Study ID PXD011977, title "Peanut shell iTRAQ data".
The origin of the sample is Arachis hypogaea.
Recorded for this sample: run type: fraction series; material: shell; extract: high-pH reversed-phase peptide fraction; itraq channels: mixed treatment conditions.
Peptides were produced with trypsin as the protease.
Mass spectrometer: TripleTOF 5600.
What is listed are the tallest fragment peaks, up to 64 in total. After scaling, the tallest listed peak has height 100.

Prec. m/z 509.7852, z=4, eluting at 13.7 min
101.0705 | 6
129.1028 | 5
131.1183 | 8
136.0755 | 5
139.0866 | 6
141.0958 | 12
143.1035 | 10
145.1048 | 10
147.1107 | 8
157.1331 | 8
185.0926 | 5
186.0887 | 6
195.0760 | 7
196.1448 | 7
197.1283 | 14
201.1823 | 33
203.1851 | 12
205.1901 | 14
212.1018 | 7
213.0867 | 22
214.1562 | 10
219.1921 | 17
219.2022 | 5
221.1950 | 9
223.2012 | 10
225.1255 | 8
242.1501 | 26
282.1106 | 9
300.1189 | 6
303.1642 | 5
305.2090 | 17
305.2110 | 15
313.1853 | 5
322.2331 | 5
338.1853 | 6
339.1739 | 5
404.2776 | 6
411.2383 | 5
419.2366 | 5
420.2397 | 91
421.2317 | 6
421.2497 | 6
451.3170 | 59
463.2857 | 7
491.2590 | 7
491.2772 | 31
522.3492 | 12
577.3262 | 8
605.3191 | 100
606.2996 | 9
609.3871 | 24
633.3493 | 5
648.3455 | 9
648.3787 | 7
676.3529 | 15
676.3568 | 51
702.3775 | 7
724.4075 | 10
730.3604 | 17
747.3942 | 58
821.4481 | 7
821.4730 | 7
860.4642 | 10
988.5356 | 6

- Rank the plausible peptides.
  (itraq8)-DANAALQINPDSAK(itraq8) (99%)

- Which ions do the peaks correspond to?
  imm Q 101.0705, int(PD-CO) 185.0926, int(AN) 186.0887, int(NP) 212.1018, int(PD) 213.0867, int(LQ-CO) 214.1562, int(LQ) 242.1501, int(PDS-H2O) 282.1106, int(PDS) 300.1189, tag ion 305.2110, int(ALQ) 313.1853, y(5)++ 411.2383, b(1)+ 420.2397, y(1)+ 451.3170, a(2)+ 463.2857, b(2)+ 491.2772, a(3)+ 577.3262, b(3)+ 605.3191, y(3)+ 609.3871, b(4)+ 676.3568, y(4)+ 724.4075, b(5)-NH3+ 730.3604, b(5)+ 747.3942, y(5)+ 821.4730, b(7)+ 988.5356

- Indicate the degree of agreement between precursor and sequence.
  From the calculated m/z, 509.7863, an error of -2.1 ppm follows.